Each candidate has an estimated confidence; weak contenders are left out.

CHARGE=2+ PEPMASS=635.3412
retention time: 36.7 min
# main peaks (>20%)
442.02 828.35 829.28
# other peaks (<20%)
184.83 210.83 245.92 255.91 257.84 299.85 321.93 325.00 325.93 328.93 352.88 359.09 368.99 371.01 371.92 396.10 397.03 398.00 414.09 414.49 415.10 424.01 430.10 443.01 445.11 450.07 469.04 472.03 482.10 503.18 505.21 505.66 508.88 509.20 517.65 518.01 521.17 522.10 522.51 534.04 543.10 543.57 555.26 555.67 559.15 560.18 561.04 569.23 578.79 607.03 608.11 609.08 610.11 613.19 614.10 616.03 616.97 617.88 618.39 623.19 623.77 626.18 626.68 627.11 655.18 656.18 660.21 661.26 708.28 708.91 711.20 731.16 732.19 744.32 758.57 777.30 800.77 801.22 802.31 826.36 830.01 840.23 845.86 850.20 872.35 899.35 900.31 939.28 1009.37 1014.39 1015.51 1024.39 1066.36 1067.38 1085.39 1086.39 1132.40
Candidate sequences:
- LAADAPATEAIAR [0.99]
PTMs: none
Calculated monoisotopic mass: 1268.6725 Da
Precursor error: -3.6 ppm
Matched intensity: 58%
Backbone bonds with an ion: 9 of 12
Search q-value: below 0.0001
Order taken from the database: L1-A2, P6-A7, A12-R13
Assignments: 245.92 is y2 | 359.09 is y3 | 371.01 is b4 | 371.92 is b4 M+1 | 414.09 is a5 | 424.01 is b5-18 | 430.10 is y4 | 442.02 is b5 | 443.01 is b5 M+1 | 521.17 is b6-18 | 543.10 is y11(2+) | 559.15 is y5 | 560.18 is y5 M+1 | 610.11 is b7 | 626.18 is precursor-18(2+) | 660.21 is y6 | 661.26 is y6 M+1 | 711.20 is b8 | 828.35 is y8 | 829.28 is y8 M+1 | 840.23 is b9 | 899.35 is y9 | 900.31 is y9 M+1 | 1014.39 is y10 | 1015.51 is y10 M+1 | 1024.39 is b11 | 1085.39 is y11 | 1086.39 is y11 M+1

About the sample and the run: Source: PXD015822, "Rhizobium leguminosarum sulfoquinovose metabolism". Source organism: Rhizobium cf. leguminosarum. The sample: material: whole cell lysate; treatment: sulfoquinovose. Digestion: trypsin. Fragmentation was carried out by CID, with LTQ Orbitrap Elite as the instrument. Fragment m/z values are accurate only to about 0.5.